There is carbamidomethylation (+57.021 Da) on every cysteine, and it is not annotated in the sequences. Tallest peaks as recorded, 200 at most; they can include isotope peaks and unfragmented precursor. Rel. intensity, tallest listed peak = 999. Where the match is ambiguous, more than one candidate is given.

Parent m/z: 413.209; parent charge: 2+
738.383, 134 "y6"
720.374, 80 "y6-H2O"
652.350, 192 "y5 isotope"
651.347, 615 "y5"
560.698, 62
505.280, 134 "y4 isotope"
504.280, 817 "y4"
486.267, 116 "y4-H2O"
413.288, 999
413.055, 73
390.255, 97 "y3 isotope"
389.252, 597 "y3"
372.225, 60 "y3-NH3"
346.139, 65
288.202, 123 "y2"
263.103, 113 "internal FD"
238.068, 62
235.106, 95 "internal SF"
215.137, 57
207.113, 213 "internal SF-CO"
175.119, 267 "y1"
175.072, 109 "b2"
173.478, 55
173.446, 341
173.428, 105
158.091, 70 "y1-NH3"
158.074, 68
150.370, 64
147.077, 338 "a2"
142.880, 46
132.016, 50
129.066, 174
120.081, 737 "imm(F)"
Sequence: SSFDTLR
Estimated confidence: 99%
Close rivals: none in contention
PTMs: none
Elemental formula: C35H56N10O13
Monoisotopic mass: 824.4028 Da
Share of listed intensity explained: 69%
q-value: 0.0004
From protein: Coiled-coil domain-containing protein 138 (Ccdc138, Q0VF22)
Residues whose order the peaks leave open: none

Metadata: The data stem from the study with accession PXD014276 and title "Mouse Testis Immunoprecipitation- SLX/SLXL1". Sampled organism(s): Mus musculus. Conditions of this sample: material: testis lysate; treatment: SLX/SLXL1 antibody immunoprecipitation. The enzyme used for digestion was trypsin. Fragmented using HCD.